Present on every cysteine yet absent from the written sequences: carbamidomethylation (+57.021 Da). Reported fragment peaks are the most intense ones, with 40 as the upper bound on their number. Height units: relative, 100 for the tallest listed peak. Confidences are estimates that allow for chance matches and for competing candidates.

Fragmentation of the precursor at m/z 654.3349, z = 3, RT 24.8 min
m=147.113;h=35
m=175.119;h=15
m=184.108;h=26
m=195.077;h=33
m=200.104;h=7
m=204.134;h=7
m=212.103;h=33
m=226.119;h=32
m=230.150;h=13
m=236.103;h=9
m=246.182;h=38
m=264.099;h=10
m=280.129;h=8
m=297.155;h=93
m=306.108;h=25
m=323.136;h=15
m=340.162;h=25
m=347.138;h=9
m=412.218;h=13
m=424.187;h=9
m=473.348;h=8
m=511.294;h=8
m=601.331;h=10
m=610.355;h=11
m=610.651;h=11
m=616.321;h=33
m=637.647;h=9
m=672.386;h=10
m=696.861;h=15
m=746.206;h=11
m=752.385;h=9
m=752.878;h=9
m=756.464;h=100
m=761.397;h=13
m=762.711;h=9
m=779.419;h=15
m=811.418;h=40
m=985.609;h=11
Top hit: NPQTQEM(ox)MTKPADKVVK (confidence 0.50) or NPQTQEMM(ox)TKPADKVVK (confidence 0.50)
The doubt is over which residue is modified.
Source protein: Histone family protein DNA-binding protein (Pden_0405, A1AZ25)
Protein positions: 70-86
Precursor neutral mass: 1959.983 Da
Annotation for the leading candidate:
147.113 y1
184.108 a2
195.077 b2-NH3
212.103 b2
226.119 internal PQ
230.150 internal TK
246.182 y2
323.136 b3-NH3
340.162 b3
412.218 internal KPAD
424.187 b4-NH3
473.348 y4
610.355 internal PADKVV
616.321 y16^3+
696.861 y12^2+
752.385 y13-NH3^2+
756.464 y7
779.419 y14-CH4SO^2+
811.418 y14^2+
985.609 y9

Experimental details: The sample was obtained from Paracoccus denitrificans PD1222. Sample details: strain: PD1222; material: cells; time: mid-exponential phase; extract: SDS lysate, tryptic peptides (SP3). The digestion used trypsin. Measured on Q Exactive.